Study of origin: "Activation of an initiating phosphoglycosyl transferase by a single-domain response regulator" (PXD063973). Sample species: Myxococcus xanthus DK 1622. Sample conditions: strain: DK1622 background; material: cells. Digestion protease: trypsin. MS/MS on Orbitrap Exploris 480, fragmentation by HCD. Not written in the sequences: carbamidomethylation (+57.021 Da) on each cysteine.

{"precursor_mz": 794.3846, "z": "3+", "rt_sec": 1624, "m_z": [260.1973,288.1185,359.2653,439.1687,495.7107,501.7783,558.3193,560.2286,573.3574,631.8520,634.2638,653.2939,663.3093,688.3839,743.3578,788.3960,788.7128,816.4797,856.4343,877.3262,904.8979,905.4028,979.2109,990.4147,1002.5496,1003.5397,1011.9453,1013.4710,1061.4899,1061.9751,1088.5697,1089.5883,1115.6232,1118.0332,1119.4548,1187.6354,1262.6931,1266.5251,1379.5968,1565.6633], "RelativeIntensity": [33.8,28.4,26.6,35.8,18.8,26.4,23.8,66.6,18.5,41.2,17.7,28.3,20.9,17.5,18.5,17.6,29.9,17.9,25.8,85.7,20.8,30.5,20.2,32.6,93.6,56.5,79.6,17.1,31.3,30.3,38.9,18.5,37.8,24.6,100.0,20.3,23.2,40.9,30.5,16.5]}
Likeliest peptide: CRQDMADIEFLGEKDVDVIK (confidence 99%)
Mods: only the fixed ones
Mass error: -3.5 ppm
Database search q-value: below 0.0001
Source protein: MJ0042 family finger-like domain/tetratricopeptide repeat protein (MXAN_1942, Q1DAZ3)
Position in protein: 942-961
Neutral mass: 2380.132 Da
Order not fixed by the main ion series: C1-D4, M5-D7, G12-E13, V16-D17
Fragment annotation:
- b9, 1119.4548
- y9, 1002.5496
- b7, 877.3262
- b17++, 1011.9453
- b4, 560.2286
- y11++, 631.8520
- b10, 1266.5251
- y10, 1115.6232
- b7++, 439.1687
- y2, 260.1973
- b8, 990.4147
- b18++, 1061.4899
- b15++ 13C, 905.4028
- b11, 1379.5968
- parent-NH3+++, 788.7128
- y3, 359.2653
- y9++, 501.7783
- b19++, 1118.0332
- y10++, 558.3193
- y11, 1262.6931
- b15++, 904.8979
- b8++, 495.7107
- y5, 573.3574
- y7, 816.4797
- parent-H2O+++, 788.3960
- y6, 688.3839
- b13, 1565.6633